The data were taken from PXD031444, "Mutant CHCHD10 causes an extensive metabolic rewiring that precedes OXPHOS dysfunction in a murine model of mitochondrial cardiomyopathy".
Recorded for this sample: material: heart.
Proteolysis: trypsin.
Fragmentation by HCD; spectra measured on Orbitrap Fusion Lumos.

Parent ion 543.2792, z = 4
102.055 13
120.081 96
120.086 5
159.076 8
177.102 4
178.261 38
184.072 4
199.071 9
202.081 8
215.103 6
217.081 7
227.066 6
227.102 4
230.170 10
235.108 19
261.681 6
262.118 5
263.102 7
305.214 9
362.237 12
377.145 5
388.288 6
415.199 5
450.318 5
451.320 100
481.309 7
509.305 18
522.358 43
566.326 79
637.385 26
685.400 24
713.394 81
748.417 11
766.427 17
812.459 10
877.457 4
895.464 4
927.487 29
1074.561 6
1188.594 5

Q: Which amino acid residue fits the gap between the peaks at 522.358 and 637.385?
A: Taking the difference yields 115.027, in agreement with aspartate (D), residue mass 115.027.

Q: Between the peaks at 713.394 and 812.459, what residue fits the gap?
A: It works out to 99.065, which fits valine (V) (residue mass 99.068).

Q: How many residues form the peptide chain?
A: 14 residues.

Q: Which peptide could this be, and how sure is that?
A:
* [+304.2071]-GFGFVDFNSEEDAK[+304.2071], probability 99%

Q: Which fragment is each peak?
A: y1 (451.320); immonium F (120.081); b4 (713.394); b3 (566.326); y2 (522.358); b6 (927.487); y3 (637.385); a4 (685.400); internal-DF-CO (235.108); b2 (509.305); y4 (766.427); immonium E (102.055); b1 (362.237); y4-H2O (748.417); b5 (812.459); tag ion (305.214); internal-SE-H2O (199.071); internal-NS (202.081); internal-DF (263.102); internal-SE (217.081); a2 (481.309); b7 (1074.561); y2++ (261.681); internal-VD (215.103); internal-FN (262.118); internal-DFN (377.145); b8 (1188.594); y5-H2O (877.457); internal-NS-H2O (184.072); y5 (895.464)

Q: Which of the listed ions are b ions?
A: b1, b2, b3, b4, b5, b6, b7 and b8.

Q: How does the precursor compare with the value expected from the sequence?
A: The calculated m/z comes out at 543.2792, for an error of +0.1 ppm.

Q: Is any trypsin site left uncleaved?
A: None.

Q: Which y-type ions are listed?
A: y1, y2, y3, y4 and y5.